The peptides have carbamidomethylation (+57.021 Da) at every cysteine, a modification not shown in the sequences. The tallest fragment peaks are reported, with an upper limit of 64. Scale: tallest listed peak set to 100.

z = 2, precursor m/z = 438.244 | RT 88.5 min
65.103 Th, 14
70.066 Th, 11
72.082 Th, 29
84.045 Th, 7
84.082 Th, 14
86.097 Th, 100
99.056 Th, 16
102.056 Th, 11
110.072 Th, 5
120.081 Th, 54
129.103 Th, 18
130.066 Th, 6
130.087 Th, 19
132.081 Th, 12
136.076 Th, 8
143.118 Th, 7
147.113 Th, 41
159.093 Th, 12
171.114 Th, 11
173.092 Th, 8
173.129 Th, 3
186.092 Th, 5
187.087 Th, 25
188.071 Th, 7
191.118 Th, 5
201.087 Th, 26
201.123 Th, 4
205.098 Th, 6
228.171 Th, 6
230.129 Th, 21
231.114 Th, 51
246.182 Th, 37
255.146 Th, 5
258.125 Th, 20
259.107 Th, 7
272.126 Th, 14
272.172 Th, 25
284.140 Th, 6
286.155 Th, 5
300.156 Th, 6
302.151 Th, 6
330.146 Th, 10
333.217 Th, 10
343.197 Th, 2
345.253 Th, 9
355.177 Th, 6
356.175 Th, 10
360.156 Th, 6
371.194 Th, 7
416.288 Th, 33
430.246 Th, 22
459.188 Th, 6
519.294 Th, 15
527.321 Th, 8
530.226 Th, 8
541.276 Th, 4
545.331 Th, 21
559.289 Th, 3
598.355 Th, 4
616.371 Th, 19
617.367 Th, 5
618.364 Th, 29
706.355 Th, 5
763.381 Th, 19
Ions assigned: 147.113 [y1 +K], 246.182 [y2 +V], 333.217 [y3 +S], 519.294 [y4 +W], 618.364 [y5 +V], 258.125 [b2 +AW], 129.103 [y1-18], 130.087 [y1-17], 228.171 [y2-18], 230.129 [a2], 72.082 [immonium V], 84.082 [immonium K-17], 159.093 [immonium W]
First choice: AWVWSVK
Estimated confidence: 0.99
Lower-ranked matches: none
Share of listed intensity explained: 28% | Cleavages seen: 5 of 6 | Protein match: RanBD1 domain-containing protein (NEMVEDRAFT_v1g185023, A7S303) | Species: Nematostella vectensis | Observed mass: 874.473 Da

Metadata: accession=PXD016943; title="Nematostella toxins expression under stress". The origin of the sample is Nematostella vectensis. Experimental condition: material: whole polyps (3 females pooled); strain: North Carolina population; treatment: control (20 °C, normal conditions). Protease used: trypsin. Instrument used: Q Exactive. Fragmentation used: HCD.